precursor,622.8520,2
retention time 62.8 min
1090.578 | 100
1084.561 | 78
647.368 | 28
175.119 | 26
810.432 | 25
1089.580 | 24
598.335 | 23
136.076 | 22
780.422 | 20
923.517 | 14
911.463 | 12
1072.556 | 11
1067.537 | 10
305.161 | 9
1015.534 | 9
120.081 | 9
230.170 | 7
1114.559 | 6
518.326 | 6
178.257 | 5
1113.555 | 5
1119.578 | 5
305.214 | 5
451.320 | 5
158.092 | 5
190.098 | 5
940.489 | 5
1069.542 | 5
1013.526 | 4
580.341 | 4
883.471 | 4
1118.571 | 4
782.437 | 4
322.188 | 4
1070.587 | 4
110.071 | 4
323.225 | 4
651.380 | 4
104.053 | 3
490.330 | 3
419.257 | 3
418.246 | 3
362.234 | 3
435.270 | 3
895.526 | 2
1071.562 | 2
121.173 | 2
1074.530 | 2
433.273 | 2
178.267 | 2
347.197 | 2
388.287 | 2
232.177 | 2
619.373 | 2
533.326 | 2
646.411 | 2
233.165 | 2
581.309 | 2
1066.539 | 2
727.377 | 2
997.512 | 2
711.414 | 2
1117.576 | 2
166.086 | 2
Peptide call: [+304.2071]-GGVEYLFR (0.99)
Mods: a TMTpro tag on the N-terminus
Chemical formula: C52[13C]7H90N12[15N]2O15
Precursor mass error: +0.7 ppm
Backbone bonds with an ion: 7 of 7
Source protein: Titin (Ttn, A2ASS6)
Marked peaks:
ion	m/z
b4	647.37
y1	175.12
b5	810.43
y4	598.34
Imm-Y	136.08
b6	923.52
y2-17	305.16
Imm-F	120.08
b3	518.33
cleaved tag	305.21
y1-17	158.09
y7	883.47
a5	782.44
y2	322.19
b7	1070.59
a3	490.33
b2	419.26
y3-17	418.25
b1	362.23
y3	435.27
a6	895.53
a4	619.37
y4-17	581.31
y5	727.38

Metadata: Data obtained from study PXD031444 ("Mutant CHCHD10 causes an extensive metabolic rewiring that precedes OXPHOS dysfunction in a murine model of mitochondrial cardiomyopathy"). organism=Mus musculus. Experimental condition: material: heart. The peptides result from digestion with trypsin. The instrument was Orbitrap Fusion Lumos, and the fragmentation method was HCD.